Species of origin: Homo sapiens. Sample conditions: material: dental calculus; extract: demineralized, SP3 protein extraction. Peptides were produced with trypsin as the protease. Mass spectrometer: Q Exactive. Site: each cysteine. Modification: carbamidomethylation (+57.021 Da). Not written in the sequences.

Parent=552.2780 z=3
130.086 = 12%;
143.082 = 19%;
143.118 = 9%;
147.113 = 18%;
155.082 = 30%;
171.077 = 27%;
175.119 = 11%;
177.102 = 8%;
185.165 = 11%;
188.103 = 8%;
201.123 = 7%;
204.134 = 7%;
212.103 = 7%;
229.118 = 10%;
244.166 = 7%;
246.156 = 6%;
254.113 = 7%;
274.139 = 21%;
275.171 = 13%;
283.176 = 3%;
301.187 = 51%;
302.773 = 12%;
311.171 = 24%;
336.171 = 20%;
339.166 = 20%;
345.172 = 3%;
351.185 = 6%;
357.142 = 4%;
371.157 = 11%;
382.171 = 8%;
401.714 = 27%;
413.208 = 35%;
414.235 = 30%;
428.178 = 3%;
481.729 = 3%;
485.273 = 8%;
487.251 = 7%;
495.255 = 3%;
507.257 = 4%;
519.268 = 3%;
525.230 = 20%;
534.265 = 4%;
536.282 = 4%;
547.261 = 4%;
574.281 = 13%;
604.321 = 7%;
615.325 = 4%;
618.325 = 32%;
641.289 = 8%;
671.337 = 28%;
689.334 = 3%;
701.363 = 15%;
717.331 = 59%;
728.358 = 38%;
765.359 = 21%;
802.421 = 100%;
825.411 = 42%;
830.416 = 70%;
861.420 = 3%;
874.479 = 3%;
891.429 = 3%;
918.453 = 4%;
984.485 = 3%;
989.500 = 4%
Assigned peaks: 147.113 = y1 | 204.134 = y2 | 301.187 = y3 | 487.251 = y5 | 574.281 = y6 | 671.337 = y7 | 336.171 = y7^2+ | 728.358 = y8 | 825.411 = y9 | 413.208 = y9^2+ | 547.261 = b5 | 717.331 = b7 | 830.416 = b8 | 984.485 = b10 | 130.086 = y1-NH3 | 283.176 = y3-H2O | 519.268 = a5 | 689.334 = a7 | 802.421 = a8 | 143.082 = internal P(+15.99)G-CO | 155.082 = internal PG | 171.077 = internal P(+15.99)G | 339.166 = internal PGPS | 371.157 = internal PSGE | 525.230 = internal PGPSGE
Match: GERGFP(+15.99)GLPGPSGEPGK
Confidence: 0.75
Competing matches: none close
Neutral mass: 1653.812 Da